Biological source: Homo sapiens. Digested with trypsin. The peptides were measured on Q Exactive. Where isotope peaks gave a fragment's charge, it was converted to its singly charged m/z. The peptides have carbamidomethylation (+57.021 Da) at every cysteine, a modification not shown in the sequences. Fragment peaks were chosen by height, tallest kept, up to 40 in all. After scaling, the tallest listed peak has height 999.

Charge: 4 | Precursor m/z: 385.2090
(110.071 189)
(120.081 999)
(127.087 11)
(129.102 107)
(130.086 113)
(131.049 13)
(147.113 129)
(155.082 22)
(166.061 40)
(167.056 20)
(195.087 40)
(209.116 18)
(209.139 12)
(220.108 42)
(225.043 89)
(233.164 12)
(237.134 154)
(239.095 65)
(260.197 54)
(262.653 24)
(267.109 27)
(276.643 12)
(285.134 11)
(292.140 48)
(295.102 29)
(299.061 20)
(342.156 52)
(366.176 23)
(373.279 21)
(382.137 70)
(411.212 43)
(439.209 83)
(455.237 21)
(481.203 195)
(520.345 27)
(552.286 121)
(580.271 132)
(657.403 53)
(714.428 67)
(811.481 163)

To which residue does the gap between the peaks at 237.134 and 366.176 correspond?
Gap of 129.042 observed, consistent with residue mass 129.043 for glutamate (E).

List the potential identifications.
{"VHEDVFPGHFILK": "99%"}

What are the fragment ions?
[(120.081, "Imm-F"), (481.203, "b4+"), (110.071, "Imm-H"), (811.481, "y7+"), (237.134, "b2+"), (580.271, "b5+"), (147.113, "y1+"), (130.086, "y1-NH3+"), (129.102, "y1-H2O+"), (439.209, "FPGH internal"), (382.137, "HED internal"), (714.428, "y6+"), (260.197, "y2+"), (657.403, "y5+"), (342.156, "GHF internal"), (292.140, "PGH internal"), (195.087, "GH internal"), (520.345, "y4+"), (267.109, "HE internal"), (366.176, "b3+"), (155.082, "PG internal"), (373.279, "y3+"), (455.237, "GHFI internal"), (209.139, "a2+"), (127.087, "PG-CO internal"), (285.134, "HF internal")]

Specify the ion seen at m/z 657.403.
m/z 657.403 corresponds to y5+, i.e. the last 5 residues (HFILK), charge 1+.

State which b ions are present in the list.
b2, b3, b4 and b5.

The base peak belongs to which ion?
Peak at m/z 120.081, assigned Imm-F: the immonium ion of phenylalanine.